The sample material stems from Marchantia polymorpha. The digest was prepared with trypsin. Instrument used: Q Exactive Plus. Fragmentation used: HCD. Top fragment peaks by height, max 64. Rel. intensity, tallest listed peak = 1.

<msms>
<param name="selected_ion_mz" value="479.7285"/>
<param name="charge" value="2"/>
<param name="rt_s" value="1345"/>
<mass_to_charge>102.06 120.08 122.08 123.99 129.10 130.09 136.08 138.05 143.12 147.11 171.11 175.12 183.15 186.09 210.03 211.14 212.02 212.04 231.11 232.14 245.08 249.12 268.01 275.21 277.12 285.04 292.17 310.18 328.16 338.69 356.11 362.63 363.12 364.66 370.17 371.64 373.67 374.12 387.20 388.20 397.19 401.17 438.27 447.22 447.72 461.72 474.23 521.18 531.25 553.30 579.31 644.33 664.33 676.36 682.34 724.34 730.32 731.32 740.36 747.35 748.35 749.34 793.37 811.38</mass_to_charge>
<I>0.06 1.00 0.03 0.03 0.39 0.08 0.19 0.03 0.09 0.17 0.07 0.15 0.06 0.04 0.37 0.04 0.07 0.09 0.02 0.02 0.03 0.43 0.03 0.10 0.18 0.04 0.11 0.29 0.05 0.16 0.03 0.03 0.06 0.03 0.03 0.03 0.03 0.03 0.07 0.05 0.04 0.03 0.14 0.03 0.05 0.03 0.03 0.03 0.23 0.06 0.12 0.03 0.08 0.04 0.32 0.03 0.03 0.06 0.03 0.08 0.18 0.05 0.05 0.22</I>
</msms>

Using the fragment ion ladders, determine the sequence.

Taking the precursor at m/z 479.7285 with its charge of 2+, we get a neutral mass of 957.442 Da.

Take water plus a proton (19.018) as the start and read the y series from the C-terminus:
y1 147.11: +128.09 = K
y2 275.21: +128.10 = K
y3 438.27: +163.06 = Y
y4 553.30: +115.03 = D
y5 682.34: +129.04 = E
y6 811.38: +129.04 = E
Subtracting the last y ion from MH+: 147.07 = F

b ladder as read from the N-terminus, with a proton (1.007) as the base:
b2 277.12: +276.11 = a gap that could be E + F
b4 521.18: +244.06 = a gap that could be D + E
The gap from the last b ion to the whole peptide (MH+, less water) is 419.26, which corresponds to a gap that this step does not resolve

The sequence assigned to this spectrum is FEEDYKK, and its computed mass is 957.444 Da.

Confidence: 0.99
Annotation:
mz,ion
120.08,immonium F
249.12,a2
129.10,y1-H2O
682.34,y5
811.38,y6
136.08,immonium Y
277.12,b2
147.11,y1
438.27,y3
292.17,internal YK
275.21,y2
130.09,y1-NH3
664.33,y5-H2O
102.06,immonium E
553.30,y4
793.37,y6-H2O
397.19,y6-H2O++
245.08,internal ED
374.12,internal EED
521.18,b4
356.11,internal EED-H2O